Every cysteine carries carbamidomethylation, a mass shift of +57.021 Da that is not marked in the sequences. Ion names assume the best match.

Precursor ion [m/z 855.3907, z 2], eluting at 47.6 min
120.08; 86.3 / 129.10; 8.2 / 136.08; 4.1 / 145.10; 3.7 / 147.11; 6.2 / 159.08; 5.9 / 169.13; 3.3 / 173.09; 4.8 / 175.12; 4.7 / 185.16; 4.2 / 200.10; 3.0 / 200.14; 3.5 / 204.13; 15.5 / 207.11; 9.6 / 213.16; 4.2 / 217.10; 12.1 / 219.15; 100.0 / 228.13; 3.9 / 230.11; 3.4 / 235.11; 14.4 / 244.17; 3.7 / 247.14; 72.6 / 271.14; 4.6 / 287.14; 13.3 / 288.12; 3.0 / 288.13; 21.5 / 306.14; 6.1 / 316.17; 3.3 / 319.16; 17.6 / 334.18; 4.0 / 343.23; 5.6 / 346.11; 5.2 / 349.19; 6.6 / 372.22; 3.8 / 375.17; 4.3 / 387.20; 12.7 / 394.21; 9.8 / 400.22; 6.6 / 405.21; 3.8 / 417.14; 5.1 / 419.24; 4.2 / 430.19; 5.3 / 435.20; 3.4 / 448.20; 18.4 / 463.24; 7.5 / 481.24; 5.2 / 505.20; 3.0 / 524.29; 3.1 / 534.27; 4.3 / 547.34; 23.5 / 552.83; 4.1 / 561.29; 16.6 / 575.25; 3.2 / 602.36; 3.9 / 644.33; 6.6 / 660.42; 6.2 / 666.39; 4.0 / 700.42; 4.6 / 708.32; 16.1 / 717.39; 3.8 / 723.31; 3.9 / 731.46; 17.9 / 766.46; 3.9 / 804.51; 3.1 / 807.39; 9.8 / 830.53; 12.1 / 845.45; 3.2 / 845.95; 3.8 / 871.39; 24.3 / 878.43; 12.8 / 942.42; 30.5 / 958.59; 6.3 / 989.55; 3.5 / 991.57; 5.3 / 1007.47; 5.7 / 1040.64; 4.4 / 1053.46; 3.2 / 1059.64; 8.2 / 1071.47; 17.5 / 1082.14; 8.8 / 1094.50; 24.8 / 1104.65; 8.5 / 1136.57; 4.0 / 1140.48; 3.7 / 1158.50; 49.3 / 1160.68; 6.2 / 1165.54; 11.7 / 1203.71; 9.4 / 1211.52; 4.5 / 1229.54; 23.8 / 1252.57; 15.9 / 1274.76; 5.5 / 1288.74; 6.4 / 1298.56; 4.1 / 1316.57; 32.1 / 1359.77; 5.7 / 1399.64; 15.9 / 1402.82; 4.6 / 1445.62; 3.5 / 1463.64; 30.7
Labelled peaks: y1 = 147.11, y2 = 204.13, y3 = 319.16, y4 = 448.20, y5 = 561.29, y6 = 708.32, y7 = 871.39, y8 = 942.42, y9 = 1071.47, y10 = 1158.50, y11 = 1229.54, y12 = 1316.57, y13 = 1463.64, b2 = 247.14, b3 = 394.21, b4 = 481.24, y1-H2O = 129.10, y4-H2O = 430.19, y6-CH4SO = 644.33, y7-CH4SO = 807.39, y8-CH4SO = 878.43, y9-CH4SO = 1007.47, y9-H2O = 1053.46, y10-CH4SO = 1094.50, y10-H2O = 1140.48, y11-CH4SO = 1165.54, y11-H2O = 1211.52, y12-CH4SO = 1252.57, y12-H2O = 1298.56, y13-CH4SO = 1399.64, y13-H2O = 1445.62, y13-H2O^2 = 723.31, b4-H2O = 463.24, b5-H2O = 534.27, a2 = 219.15, internal SA = 159.08, internal FS-CO = 207.11, internal FS-H2O = 217.10, internal FS = 235.11, internal ASE = 288.12, internal FSA-H2O = 288.13, internal FSA = 306.14, internal VFS-H2O = 316.17, internal VFS = 334.18, internal VFSA = 405.21, internal M[Oxidation]IED = 505.20, Imm-F = 120.08, Imm-Y = 136.08
Sequences that fit:
- FVFSASEAYM[Oxidation]IEDGK (confident)
Molecular formula: C77H112N16O26S; Monoisotopic mass: 1708.7654 Da; Precursor error: +0.8 ppm; Source protein: Metalloprotease TldD (tldD, Q0KCK6); Residues: 408-422; Precursor neutral mass: 1708.767 Da; Residues whose order the peaks leave open: F1-V2
Likely interfering peptide: TANLPLRPGAIVAGATTQVAIPFRK, charge 3, m/z 854.83; its peaks: b2 = 173.09, b3 = 287.14, b4 = 400.22, y4 = 547.34, y5 = 660.42, y6 = 731.46, b7 = 766.46, y7 = 830.53, y8 = 958.59, b10 = 991.57, y9 = 1059.64, b11 = 1104.65, y10 = 1160.68, b13 = 1274.76, y12 = 1288.74, y13 = 1359.77, b15 = 1402.82

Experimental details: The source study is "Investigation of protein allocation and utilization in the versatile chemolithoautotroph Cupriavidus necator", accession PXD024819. Origin (species): Cupriavidus necator H16. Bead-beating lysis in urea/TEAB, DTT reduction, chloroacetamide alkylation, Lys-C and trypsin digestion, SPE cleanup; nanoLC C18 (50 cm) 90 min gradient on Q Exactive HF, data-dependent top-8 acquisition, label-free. The sample: strain: H16 (DSM 428); genome: GCA_000009285.2; material: whole cells; setting: chemostat steady state; medium: minimal medium, ammonium limitation (fructose carbon source); dilution rate: 0.20 per hour. Digestion: trypsin. Measured on Q Exactive HF (HCD).